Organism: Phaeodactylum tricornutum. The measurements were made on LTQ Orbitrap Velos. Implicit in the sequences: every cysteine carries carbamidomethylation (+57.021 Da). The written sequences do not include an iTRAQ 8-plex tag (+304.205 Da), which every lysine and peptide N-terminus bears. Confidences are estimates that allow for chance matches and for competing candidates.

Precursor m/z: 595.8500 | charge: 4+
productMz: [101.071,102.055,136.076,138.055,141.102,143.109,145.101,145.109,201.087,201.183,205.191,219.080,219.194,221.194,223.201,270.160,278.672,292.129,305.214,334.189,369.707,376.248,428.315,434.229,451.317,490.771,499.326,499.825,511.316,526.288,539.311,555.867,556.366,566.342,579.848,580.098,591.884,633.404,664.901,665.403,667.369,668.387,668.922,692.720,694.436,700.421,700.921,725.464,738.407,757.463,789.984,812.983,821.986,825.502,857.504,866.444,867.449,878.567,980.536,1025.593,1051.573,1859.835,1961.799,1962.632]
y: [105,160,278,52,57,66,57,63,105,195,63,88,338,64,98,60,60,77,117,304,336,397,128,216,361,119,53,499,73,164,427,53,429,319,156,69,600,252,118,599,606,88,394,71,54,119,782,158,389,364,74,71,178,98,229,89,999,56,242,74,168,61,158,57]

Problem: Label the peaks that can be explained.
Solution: [(451.317, "y(1)"), (566.342, "y(2)"), (499.825, "y(3)++"), (556.366, "y(4)++"), (591.884, "y(5)++"), (665.403, "y(6)++"), (700.921, "y(7)++"), (757.463, "y(8)++"), (821.986, "y(9)++"), (857.504, "y(10)++"), (376.248, "b(1)"), (539.311, "b(2)"), (667.369, "b(3)"), (738.407, "b(4)"), (867.449, "b(5)"), (980.536, "b(6)"), (1051.573, "b(7)"), (633.404, "y(6)-CH4SO++"), (668.922, "y(7)-CH4SO++"), (725.464, "y(8)-CH4SO++"), (789.984, "y(9)-CH4SO++"), (812.983, "y(9)-H2O++"), (825.502, "y(10)-CH4SO++"), (511.316, "a(2)"), (579.848, "precursor-CH4SO++++"), (201.087, "internal AE"), (219.080, "internal AM[Oxidation]"), (292.129, "internal YQ"), (101.071, "imm Q"), (102.055, "imm E"), (136.076, "imm Y"), (305.214, "tag ion"), (580.098, "precursor-CH4SO++++ iso1")]

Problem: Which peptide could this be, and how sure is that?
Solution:
* AYQAELAM[Oxidation]ALKDK, 0.99

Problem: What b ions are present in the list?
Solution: b1, b2, b3, b4, b5, b6 and b7.

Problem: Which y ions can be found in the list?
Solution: y1, y2, y3, y4, y5, y6, y7, y8, y9 and y10.

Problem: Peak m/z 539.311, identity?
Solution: m/z 539.311, ion b(2), the first 2 residues (AY), charge 1+.